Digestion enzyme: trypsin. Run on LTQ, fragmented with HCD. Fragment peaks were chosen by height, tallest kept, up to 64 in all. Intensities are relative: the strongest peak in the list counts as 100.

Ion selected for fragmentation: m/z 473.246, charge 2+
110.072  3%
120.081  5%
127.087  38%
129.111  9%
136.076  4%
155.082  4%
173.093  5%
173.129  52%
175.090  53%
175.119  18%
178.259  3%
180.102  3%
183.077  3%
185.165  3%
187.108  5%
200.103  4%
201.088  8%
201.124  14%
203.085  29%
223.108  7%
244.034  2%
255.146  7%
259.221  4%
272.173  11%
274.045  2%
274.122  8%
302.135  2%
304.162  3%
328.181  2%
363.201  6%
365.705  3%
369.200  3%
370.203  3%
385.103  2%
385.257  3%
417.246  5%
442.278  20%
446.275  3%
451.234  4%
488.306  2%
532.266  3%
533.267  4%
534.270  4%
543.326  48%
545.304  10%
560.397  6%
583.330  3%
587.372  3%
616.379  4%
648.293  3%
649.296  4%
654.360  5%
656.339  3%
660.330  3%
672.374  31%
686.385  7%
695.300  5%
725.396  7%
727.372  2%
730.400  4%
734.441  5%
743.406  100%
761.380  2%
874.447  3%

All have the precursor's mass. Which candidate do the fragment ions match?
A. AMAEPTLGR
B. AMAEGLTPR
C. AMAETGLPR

Answer: C
Matching the b and y ions to the spectrum gives 8 for A, 8 for B and 10 for C.

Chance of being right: 0.99
Assigned peaks: 173.093: int(AE-CO); 175.090: a2; 175.119: y1; 183.077: int(AE-H2O); 201.088: int(AE); 203.085: b2; 255.146: y2-NH3; 272.173: y2; 274.122: b3; 302.135: int(AET); 363.201: y7-H2O++; 385.257: y3; 442.278: y4; 543.326: y5; 654.360: y6-H2O; 672.374: y6; 725.396: y7-H2O; 743.406: y7; 874.447: y8